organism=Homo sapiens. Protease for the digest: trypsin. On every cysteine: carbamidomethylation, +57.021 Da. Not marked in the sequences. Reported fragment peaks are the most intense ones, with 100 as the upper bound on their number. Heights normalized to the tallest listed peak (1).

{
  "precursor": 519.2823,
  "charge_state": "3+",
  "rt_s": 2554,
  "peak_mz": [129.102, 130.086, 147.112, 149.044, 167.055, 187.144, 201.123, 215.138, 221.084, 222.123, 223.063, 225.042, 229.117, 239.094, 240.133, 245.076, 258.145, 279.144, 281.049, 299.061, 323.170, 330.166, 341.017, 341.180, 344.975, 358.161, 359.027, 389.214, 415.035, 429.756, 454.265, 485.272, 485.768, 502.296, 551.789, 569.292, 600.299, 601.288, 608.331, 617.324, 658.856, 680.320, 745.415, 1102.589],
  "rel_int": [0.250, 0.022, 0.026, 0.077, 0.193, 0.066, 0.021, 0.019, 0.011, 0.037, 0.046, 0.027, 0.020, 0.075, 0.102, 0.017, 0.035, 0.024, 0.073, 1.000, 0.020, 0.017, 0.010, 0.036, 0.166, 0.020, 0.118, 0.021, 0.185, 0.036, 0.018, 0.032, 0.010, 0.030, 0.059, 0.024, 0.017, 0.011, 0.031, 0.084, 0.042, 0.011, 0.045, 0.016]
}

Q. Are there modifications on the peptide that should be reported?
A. Yes, it carries cyclisation to pyroglutamate on the N-terminus.

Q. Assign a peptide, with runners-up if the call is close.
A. (-17.03)-QKTIDELKDLNQK
Match confidence: 0.99

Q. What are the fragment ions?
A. 147.112 y1 | 389.214 y3 | 502.296 y4 | 617.324 y5 | 745.415 y6 | 429.756 y7++ | 551.789 y9++ | 608.331 y10++ | 658.856 y11++ | 240.133 b2 | 341.180 b3 | 454.265 b4 | 569.292 b5 | 129.102 y1-H2O | 130.086 y1-NH3 | 258.145 y2-NH3 | 485.272 y4-NH3 | 600.299 y5-NH3 | 485.768 y8-NH3++ | 222.123 b2-H2O | 323.170 b3-H2O | 680.320 b6-H2O | 330.166 internal-TID | 358.161 internal-IDE

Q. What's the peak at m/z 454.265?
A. Ion b4 is the peak at m/z 454.265: the first 4 residues (QKTI), charge 1+.